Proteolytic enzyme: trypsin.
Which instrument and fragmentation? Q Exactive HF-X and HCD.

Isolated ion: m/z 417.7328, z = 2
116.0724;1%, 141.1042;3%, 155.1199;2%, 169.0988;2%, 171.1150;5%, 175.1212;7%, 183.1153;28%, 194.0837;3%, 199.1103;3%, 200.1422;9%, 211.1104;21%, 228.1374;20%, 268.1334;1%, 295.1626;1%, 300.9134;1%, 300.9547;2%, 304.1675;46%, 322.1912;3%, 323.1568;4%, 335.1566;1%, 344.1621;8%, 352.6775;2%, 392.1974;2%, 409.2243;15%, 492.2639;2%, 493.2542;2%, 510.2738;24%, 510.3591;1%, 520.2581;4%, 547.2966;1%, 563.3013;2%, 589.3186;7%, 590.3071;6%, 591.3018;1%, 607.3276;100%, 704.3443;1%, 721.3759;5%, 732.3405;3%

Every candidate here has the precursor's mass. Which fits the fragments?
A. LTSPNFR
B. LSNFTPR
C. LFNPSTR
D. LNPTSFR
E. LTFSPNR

D
The b and y ion matches total 3 for A, 2 for B, 2 for C, 8 for D and 2 for E.

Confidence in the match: 0.99
Ion assignments: y1 at 175.1212; y2 at 322.1912; y3 at 409.2243; y4 at 510.2738; y5 at 607.3276; y5^2 at 304.1675; y6 at 721.3759; b2 at 228.1374; y3-17 at 392.1974; y4-18 at 492.2639; y5-18 at 589.3186; y5-17 at 590.3071; y5-18^2 at 295.1626; y6-17 at 704.3443; y6-17^2 at 352.6775; b2-17 at 211.1104; a2 at 200.1422; int. PT-28 at 171.1150; int. PT at 199.1103